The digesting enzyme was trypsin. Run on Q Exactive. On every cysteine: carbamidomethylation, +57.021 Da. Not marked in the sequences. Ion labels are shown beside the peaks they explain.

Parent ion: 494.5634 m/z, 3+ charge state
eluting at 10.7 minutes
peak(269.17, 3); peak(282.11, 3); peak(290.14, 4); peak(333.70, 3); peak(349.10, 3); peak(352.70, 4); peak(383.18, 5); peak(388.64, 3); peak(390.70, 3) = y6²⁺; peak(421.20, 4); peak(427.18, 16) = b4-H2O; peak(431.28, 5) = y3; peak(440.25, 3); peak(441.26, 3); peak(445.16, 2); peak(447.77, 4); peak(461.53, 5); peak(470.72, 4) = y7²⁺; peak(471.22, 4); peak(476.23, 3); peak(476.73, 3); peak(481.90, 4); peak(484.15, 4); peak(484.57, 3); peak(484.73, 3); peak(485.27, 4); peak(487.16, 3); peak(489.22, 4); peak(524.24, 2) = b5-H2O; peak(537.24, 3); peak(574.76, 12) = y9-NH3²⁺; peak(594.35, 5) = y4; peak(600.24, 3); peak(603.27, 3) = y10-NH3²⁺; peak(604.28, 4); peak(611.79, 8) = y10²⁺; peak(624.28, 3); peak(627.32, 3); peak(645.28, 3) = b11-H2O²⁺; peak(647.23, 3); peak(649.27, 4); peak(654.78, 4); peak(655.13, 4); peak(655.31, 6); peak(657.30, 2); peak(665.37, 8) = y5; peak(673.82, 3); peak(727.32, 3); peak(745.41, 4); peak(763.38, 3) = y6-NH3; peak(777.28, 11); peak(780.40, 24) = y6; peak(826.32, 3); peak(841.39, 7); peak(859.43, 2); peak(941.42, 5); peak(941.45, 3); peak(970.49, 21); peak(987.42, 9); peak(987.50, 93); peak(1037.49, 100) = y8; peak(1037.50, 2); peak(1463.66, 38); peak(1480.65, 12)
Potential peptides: {"QMGQPCDAYQKR": "99%"}
Mods: only the fixed ones | Chemical formula: C60H96N20O20S2 | Monoisotopic mass: 1480.6551 Da | Mass error: +8.9 ppm | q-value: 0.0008 | Neutral mass: 1480.668 Da | Order not shown by the fragments: Q1-M2, G3-Q4, Q10-R12